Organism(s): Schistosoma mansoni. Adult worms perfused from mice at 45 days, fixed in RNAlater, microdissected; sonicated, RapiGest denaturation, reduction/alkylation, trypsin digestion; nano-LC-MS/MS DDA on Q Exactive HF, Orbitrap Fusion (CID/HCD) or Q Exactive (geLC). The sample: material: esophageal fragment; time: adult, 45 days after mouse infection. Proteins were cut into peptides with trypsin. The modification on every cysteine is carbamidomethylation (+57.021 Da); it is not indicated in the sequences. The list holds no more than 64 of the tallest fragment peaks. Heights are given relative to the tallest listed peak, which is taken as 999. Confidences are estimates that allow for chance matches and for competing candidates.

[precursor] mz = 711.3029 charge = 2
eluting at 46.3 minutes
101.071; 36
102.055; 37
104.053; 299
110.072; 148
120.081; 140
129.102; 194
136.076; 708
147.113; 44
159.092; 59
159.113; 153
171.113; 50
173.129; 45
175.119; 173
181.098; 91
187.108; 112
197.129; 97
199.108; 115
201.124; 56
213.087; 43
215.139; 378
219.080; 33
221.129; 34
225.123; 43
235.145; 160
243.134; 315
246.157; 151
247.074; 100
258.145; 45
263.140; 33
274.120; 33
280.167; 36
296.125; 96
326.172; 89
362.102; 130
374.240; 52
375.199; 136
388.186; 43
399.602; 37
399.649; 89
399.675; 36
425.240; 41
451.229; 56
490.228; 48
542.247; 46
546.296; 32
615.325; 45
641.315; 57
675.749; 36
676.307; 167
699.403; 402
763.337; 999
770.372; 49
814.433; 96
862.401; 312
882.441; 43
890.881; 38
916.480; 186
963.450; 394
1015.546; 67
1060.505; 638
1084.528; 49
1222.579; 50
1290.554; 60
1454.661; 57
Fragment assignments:
- imm(E), 102.055
- imm(M), 104.053
- imm(W), 159.092
- internal VS-CO, 159.113
- internal PT-CO, 171.113
- internal TV-CO, 173.129
- y1, 175.119
- internal PT-H2O, 181.098
- internal VS, 187.108
- internal PT, 199.108
- internal TV, 201.124
- internal DP, 213.087
- a2, 219.080
- y2, 246.157
- b2, 247.074
- internal SW, 274.120
- b3, 362.102
- y3, 375.199
- y4, 490.228
- y5, 676.307
- y6, 763.337
- y7, 862.401
- y8, 963.450
- y9, 1060.505
- y11, 1290.554
Best candidate: MDDPTVSWDEAR [99%]
Mods: none; Precursor mass error: -1.2 ppm; Backbone bonds with an ion: 11 of 11; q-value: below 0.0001; Source protein: Tr-type G domain-containing protein (G4V5Z8); Protein's organism: Schistosoma mansoni; Neutral mass: 1420.591 Da; Residues the ladder does not order: none